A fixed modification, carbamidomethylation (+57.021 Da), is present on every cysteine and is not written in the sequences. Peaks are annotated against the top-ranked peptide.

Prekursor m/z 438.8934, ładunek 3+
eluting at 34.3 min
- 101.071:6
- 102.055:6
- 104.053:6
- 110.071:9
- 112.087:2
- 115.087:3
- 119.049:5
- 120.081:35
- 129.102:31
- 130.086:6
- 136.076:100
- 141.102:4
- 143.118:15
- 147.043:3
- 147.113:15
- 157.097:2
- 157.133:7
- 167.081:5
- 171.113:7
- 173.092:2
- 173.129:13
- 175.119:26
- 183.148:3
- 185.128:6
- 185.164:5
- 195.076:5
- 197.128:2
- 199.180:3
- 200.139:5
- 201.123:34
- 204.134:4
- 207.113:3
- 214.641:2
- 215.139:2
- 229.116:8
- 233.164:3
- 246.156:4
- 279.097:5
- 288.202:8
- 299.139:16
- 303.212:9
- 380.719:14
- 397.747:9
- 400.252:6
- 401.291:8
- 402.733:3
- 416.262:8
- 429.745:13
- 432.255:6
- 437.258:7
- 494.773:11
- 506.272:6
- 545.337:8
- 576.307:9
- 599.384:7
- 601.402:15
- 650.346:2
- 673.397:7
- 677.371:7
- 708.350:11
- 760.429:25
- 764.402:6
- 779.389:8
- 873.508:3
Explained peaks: y1 (175.119), y2 (303.212), y3 (432.255), y4 (545.337), y5 (673.397), y6 (760.429), y6(2+) (380.719), y7 (873.508), y7(2+) (437.258), y8(2+) (494.773), y9(2+) (576.307), a2 (299.139), immonium Q (101.071), immonium E (102.055), immonium R-17 (112.087), immonium Y (136.076)
Peptide: YYDISQIEKR (prob. 0.99)
Mods: none; Monoisotopic mass: 1313.6616 Da; Mass error: -2.4 ppm; Bond coverage: 9 of 9; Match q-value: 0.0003; Order not shown by the fragments: none

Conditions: Digestion was done with trypsin. Acquisition was done on Q Exactive HF.